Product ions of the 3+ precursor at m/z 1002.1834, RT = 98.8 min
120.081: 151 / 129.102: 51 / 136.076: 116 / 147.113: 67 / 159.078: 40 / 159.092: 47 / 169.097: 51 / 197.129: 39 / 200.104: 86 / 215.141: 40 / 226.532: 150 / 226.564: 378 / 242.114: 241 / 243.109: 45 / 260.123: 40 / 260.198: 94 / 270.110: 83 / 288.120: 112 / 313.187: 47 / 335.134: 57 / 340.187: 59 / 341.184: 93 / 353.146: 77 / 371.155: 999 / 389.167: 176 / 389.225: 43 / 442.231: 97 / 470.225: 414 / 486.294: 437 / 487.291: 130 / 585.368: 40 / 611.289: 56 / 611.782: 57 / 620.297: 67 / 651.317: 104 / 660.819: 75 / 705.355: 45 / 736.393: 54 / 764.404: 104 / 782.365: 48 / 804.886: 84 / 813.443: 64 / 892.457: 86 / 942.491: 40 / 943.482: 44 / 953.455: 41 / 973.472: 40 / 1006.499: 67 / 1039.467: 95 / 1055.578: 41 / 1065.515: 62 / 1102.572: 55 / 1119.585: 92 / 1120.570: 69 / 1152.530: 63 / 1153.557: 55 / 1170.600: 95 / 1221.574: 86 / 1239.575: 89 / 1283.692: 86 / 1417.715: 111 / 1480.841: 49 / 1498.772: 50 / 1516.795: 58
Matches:
#1 APTTPPDETEISVAQAIIDLENNVPELK, 0.90
PTMs: none
Formula: C131H214N32O48
Intensity explained: 23%
Protein match: Cns1/TTC4 wheel domain-containing protein (FOMPIDRAFT_151062, S8ECR7)
Position in protein: 364-391
Observed mass: 3003.528 Da
Cleavage: one end was not made by the enzyme
Residues whose order the peaks leave open: A1-P2, T3-E10, V13-I17, P25-E26
Peak labels: y(1) (147.11); y(2) (260.20); y(4) (486.29); y(5) (585.37); y(7) (813.44); y(8) (942.49); y(9) (1055.58); y(10) (1170.60); y(11) (1283.69); b(2) (169.10); b(10) (1039.47); b(11) (1152.53); b(12) (1239.58); y(1)-H2O (129.10); y(10)-NH3 (1153.56); b(12)-H2O (1221.57); internal QAI (313.19); internal PEL (340.19)

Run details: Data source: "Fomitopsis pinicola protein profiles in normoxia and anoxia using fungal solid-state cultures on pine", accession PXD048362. Sample: Fomitopsis pinicola. For digestion, trypsin was used. The data come from Orbitrap Exploris 480.